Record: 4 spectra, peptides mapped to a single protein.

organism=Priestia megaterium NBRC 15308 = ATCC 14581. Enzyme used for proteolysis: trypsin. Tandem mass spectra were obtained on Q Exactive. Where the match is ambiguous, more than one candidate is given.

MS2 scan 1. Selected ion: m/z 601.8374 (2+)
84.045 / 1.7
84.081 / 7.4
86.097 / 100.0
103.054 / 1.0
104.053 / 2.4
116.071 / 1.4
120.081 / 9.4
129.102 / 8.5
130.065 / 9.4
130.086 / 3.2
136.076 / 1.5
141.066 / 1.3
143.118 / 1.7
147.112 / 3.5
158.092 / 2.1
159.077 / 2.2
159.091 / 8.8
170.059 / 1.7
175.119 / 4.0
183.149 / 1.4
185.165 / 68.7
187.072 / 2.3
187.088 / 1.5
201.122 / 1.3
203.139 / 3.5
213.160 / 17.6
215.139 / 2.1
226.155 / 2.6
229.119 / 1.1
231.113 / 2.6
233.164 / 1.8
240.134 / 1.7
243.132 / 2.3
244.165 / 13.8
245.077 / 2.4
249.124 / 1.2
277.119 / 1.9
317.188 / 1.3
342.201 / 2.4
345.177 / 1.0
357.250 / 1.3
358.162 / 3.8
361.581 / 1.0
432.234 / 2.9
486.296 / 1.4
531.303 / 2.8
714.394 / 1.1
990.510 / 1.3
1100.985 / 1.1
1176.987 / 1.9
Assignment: VIEFIDELPK
Estimated probability: 0.99
Peak labels: 86.097: immonium L/I | 185.165: a2+ | 213.160: b2+ | 244.165: y2+ | 120.081: immonium F | 129.102: y1-H2O+ | 84.081: immonium K-NH3 | 358.162: internal-IDE | 147.112: y1+ | 130.086: y1-NH3+ | 226.155: y2-H2O+ | 245.077: internal-DE | 342.201: b3+ | 243.132: internal-IE | 215.139: internal-IE-CO | 277.119: internal-EF | 84.045: immonium E-H2O | 486.296: y4+ | 990.510: y8+ | 357.250: y3+ | 201.122: internal-ID-CO | 249.124: internal-EF-CO | 714.394: y6+ | 229.119: internal-ID

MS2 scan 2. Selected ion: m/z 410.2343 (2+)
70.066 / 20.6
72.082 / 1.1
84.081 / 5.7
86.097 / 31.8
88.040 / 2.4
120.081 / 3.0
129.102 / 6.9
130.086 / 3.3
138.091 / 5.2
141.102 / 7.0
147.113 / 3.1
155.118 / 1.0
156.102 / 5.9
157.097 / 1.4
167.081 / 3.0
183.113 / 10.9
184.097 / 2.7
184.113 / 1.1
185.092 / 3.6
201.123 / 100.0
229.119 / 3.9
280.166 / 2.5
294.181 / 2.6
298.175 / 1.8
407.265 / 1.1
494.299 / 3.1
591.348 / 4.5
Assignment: DLPSLFK
Estimated probability: 0.99
Peak labels: 201.123: a2+ | 86.097: immonium L/I | 70.066: immonium P | 129.102: y1-H2O+ | 84.081: immonium K-NH3 | 591.348: y5+ | 229.119: b2+ | 185.092: internal-PS | 130.086: y1-NH3+ | 147.113: y1+ | 494.299: y4+ | 120.081: immonium F | 167.081: internal-PS-H2O | 294.181: y2+ | 88.040: a1+ | 298.175: a3+ | 157.097: internal-PS-CO | 407.265: y3+

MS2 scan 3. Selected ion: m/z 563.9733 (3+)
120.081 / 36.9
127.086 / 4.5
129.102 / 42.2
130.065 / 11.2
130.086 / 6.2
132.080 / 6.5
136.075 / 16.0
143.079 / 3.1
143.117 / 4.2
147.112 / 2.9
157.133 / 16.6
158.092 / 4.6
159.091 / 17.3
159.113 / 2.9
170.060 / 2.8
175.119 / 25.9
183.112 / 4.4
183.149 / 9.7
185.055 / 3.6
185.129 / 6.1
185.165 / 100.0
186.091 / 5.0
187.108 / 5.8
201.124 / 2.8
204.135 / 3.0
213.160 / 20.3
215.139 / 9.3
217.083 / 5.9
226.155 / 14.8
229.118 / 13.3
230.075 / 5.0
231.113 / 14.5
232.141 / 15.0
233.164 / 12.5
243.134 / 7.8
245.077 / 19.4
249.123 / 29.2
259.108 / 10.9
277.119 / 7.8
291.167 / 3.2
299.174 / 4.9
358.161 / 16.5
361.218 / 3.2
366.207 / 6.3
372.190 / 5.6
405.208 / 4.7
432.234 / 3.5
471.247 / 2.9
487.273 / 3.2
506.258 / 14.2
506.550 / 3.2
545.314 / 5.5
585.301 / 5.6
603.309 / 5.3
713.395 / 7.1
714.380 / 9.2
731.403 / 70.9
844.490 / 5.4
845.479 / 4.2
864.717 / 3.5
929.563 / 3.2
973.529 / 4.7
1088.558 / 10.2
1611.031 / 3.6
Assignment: VIEFIDELPKTNSGK
Estimated probability: 0.99
Peak labels: 185.165: a2+ | 731.403: y7+ | 129.102: y1-H2O+ | 120.081: immonium F | 249.123: internal-EF-CO | 213.160: b2+ | 245.077: internal-DE | 358.161: internal-IDE | 226.155: internal-PK | 506.258: y5+ | 229.118: internal-ID | 259.108: internal-EF-H2O | 1088.558: y10+ | 215.139: internal-IE-CO | 714.380: y7-NH3+ | 277.119: internal-EF | 243.134: internal-IE | 713.395: y7-H2O+ | 366.207: y7++ | 130.086: y1-NH3+ | 217.083: internal-DE-CO | 187.108: y2-NH3+ | 585.301: internal-PKTNSG | 844.490: y8+ | 405.208: y4+ | 973.529: y9+ | 487.273: y9++ | 291.167: y3+ | 204.135: y2+ | 471.247: internal-IDEL | 147.112: y1+ | 201.124: internal-ID-CO

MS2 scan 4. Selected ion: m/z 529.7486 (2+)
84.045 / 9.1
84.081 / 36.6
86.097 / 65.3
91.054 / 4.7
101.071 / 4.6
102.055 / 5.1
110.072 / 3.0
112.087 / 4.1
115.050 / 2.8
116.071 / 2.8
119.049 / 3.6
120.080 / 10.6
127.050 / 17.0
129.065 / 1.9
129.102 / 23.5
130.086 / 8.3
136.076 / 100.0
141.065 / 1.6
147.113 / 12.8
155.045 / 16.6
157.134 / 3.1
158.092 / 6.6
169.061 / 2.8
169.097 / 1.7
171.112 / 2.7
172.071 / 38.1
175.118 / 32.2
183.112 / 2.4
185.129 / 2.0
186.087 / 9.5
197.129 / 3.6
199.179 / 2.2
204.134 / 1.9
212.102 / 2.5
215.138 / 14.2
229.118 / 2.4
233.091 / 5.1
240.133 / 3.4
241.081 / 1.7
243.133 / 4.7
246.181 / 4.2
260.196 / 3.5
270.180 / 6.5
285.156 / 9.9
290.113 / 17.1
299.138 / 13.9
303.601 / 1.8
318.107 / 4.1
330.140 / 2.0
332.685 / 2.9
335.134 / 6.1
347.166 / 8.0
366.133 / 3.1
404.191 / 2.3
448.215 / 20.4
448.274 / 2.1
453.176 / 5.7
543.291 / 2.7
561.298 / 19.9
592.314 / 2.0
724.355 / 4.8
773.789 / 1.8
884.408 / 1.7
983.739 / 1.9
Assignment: GNYYLTGDR
Estimated probability: 0.99
Peak labels: 136.076: immonium Y | 86.097: immonium L/I | 172.071: b2+ | 175.118: y1+ | 448.215: y4+ | 561.298: y5+ | 155.045: b2-NH3+ | 215.138: internal-LT | 347.166: y3+ | 158.092: y1-NH3+ | 335.134: b3+ | 724.355: y6+ | 318.107: b3-NH3+ | 112.087: immonium R-NH3 | 197.129: internal-LT-H2O | 543.291: y5-H2O+ | 330.140: y3-NH3+

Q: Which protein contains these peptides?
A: AMP-binding enzyme family protein (BG04_4837, A0A0B6ANC5).

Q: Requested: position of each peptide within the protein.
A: DLPSLFK (374-380), GNYYLTGDR (395-403), VIEFIDELPK (498-507), VIEFIDELPKTNSGK (498-512).

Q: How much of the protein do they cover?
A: 31 of its 524 residues (6%).